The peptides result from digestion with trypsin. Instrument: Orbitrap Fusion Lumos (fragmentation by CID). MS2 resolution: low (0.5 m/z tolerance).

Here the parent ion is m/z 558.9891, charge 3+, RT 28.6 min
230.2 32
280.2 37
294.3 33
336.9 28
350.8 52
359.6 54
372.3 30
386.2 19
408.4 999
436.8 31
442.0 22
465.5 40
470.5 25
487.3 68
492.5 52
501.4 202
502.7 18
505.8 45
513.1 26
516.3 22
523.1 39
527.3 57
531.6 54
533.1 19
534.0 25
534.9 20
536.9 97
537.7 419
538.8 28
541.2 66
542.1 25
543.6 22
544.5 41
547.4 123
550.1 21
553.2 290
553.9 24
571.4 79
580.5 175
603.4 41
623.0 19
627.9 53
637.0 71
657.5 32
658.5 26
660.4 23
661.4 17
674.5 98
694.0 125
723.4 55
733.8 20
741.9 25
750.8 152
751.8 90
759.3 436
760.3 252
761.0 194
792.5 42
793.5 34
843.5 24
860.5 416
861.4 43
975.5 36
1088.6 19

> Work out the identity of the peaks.
* 408.4 = b3++
* 501.4 = b5++
* 516.3 = y4+
* 536.9 = b6++
* 553.2 = prec-H2O+++
* 580.5 = b7++
* 603.4 = y5+
* 637.0 = b8++
* 674.5 = y6+
* 694.0 = b9++
* 750.8 = b10++
* 860.5 = y8+
* 861.4 = y8+ 13C
* 975.5 = y9+
* 1088.6 = y10+

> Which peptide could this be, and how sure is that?
(+229.16)-K(+229.16)LDGEASINNR
Assignment confidence: 0.99

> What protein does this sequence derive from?
Activator of 90 kDa heat shock protein ATPase homolog 1 (AHSA1, O95433), residues 63 to 73.

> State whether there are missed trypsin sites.
1, namely after K1.